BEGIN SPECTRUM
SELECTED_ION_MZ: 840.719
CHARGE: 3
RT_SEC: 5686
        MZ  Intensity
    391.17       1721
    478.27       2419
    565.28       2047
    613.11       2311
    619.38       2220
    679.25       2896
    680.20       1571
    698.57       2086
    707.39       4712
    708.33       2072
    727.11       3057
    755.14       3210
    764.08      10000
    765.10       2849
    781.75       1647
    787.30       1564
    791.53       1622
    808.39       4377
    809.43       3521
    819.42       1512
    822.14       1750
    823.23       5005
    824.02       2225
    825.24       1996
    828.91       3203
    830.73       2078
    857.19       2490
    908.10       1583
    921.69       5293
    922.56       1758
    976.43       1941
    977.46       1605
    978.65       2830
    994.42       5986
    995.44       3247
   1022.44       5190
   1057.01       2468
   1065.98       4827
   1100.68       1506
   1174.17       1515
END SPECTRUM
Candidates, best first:
#1 SK(tmt)TEADMEEYIWENSSSER: 99%
Mods: a TMT 6/10/11-plex tag on K2
Formula: C103[13C]4H163N26[15N]O41S
Intensity explained: 57%
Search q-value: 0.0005
Taxon: Homo sapiens
Precursor neutral mass: 2519.135 Da
Order taken from the database: S1-D6, M7-Y10, S17-R19
Assignments:
ion	m/z
y3	391.17
y4	478.27
y5	565.28
y6	679.25
y6+i	680.20
b10-H2O(2+)	698.57
b10(2+)	707.39
b11(2+)	764.08
y7	808.39
y13(2+)	830.73
b12(2+)	857.19
b13(2+)	921.69
y8-H2O	976.43
b14(2+)	978.65
y8	994.42
y8+i	995.44
b15(2+)	1022.44
b16(2+)	1065.98

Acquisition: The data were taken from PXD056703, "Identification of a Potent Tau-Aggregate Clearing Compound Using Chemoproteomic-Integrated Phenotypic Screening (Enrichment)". The sample comes from Homo sapiens. Sample details: strain: SH-SY5Y; material: cell lysate; extract: streptavidin enrichment of probe-labelled proteins. Digest: trypsin. The mass spectrometer used was Orbitrap Fusion Lumos, with CID as the fragmentation method. Fragments were measured at unit resolution, so match them within 0.5 m/z.